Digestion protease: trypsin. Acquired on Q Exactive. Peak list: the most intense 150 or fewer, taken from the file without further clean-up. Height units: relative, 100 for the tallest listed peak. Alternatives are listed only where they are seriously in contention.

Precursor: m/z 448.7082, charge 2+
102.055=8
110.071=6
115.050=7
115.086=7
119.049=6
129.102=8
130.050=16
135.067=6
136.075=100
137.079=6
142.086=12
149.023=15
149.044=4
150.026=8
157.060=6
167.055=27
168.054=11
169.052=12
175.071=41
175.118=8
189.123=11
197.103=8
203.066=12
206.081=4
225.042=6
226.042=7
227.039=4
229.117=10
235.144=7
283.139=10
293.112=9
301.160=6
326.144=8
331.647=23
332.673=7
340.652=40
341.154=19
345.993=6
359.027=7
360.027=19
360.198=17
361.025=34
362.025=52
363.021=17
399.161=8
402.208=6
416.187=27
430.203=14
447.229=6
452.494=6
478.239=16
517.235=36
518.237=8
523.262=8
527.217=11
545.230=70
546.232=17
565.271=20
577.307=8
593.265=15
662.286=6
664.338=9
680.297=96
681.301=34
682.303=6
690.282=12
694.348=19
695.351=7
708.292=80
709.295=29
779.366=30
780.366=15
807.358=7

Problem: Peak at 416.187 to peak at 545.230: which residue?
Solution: Taking the difference yields 129.043, in agreement with glutamate (E), residue mass 129.043.

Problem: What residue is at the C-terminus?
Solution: Residue: alanine (A).

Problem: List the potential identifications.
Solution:
  DSGREYVA	95%

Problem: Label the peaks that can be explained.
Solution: 136.075 -> imm Y, 680.297 -> a6, 708.292 -> b6, 545.230 -> b5, 175.071 -> a2, 517.235 -> a5, 681.301 -> a6 isotope, 779.366 -> a7, 709.295 -> b6 isotope, 416.187 -> b4, 694.348 -> y6, 546.232 -> b5 isotope, 780.366 -> a7 isotope, 430.203 -> int SGRE, 203.066 -> b2, 690.282 -> b6-H2O, 189.123 -> y2, 527.217 -> b5-H2O, 102.055 -> imm E, 399.161 -> b4-NH3, 518.237 -> a5 isotope, 807.358 -> b7, 695.351 -> y6 isotope, 137.079 -> imm Y isotope, 682.303 -> a6 2nd isotope, 301.160 -> int SGR